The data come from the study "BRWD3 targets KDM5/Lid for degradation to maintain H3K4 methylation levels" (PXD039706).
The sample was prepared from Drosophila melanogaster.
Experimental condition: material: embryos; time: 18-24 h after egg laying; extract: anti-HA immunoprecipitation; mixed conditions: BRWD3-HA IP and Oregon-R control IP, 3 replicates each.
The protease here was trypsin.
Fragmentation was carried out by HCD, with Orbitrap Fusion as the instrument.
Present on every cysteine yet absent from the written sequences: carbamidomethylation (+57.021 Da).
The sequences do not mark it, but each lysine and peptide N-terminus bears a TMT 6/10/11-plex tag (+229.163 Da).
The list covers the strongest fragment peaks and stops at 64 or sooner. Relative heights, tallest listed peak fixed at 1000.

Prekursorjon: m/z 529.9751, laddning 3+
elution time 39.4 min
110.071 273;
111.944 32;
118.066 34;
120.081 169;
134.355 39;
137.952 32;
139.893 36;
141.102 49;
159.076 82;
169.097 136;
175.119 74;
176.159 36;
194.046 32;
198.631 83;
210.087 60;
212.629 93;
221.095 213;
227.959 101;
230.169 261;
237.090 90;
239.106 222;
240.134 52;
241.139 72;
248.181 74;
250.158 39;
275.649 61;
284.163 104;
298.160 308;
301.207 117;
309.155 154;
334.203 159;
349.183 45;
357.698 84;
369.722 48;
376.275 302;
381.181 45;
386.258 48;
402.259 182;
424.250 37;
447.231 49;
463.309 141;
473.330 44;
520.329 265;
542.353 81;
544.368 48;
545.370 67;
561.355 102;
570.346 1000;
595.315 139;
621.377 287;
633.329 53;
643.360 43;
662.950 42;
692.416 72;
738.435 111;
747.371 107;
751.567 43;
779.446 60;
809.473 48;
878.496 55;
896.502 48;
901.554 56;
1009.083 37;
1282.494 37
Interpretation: ATPAPAASATGSK
Posterior probability: 0.99
Not ruled out: nothing close
Error: +0.1 ppm
Share of listed intensity explained: 43%
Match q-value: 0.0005
Measured neutral mass: 1586.903 Da
Peaks accounted for:
y_1 376.275
y_2 463.309
y_3 520.329
y_4 621.377
y_5 692.416
y_6 779.446
b_1 301.207
b_2 402.259
b_4 570.346
b_6 738.435
b_7 809.473
b_8 896.502
b_8-18 878.496
a_4 542.353
internal APA 240.134
intact tag 230.169